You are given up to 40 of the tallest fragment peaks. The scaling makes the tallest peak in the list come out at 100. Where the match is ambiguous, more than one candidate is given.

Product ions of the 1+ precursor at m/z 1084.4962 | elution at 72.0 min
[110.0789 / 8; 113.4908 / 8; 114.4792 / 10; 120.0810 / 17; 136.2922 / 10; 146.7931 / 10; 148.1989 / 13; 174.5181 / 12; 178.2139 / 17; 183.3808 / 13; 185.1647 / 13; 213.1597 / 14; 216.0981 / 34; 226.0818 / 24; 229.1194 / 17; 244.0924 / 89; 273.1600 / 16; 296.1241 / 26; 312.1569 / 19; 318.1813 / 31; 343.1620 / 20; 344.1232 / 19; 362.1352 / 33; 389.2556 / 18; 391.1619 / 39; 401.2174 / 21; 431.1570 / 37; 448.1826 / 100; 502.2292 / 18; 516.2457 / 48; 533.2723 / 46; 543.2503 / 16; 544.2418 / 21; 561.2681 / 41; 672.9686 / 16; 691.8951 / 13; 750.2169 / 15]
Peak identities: [(296.1241, "y2"), (244.0924, "b2"), (391.1619, "b3"), (448.1826, "b4"), (561.2681, "b5"), (431.1570, "b4-NH3"), (543.2503, "b5-H2O"), (544.2418, "b5-NH3"), (216.0981, "a2"), (533.2723, "a5"), (185.1647, "internal-LV-CO"), (213.1597, "internal-LV"), (229.1194, "internal-VE"), (318.1813, "internal-FGL"), (343.1620, "internal-VEN"), (120.0810, "imm(F)")]
Proposed peptide: NEFGLVENY
How sure: almost certain, 99%
Could also be: none
Molecular formula: C49H69N11O17 | Precursor mass error: +1.5 ppm | Intensity explained: 61% | Cleavages seen: 5 of 8 | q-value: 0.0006 | Protein: ADP-ribosylation factor-like protein 13B (ARL13B, Q3SXY8) | Precursor neutral mass: 1083.489 Da | Order not shown by the fragments: N1-E2, V6-E7, N8-Y9

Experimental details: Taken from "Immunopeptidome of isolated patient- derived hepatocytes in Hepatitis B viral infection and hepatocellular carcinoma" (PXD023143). Species: Homo sapiens. Experimental condition: extract: HLA-I bound peptides (immunoprecipitation). No protease was added before measurement. MS2 spectra: HCD, acquired on Orbitrap Fusion Lumos.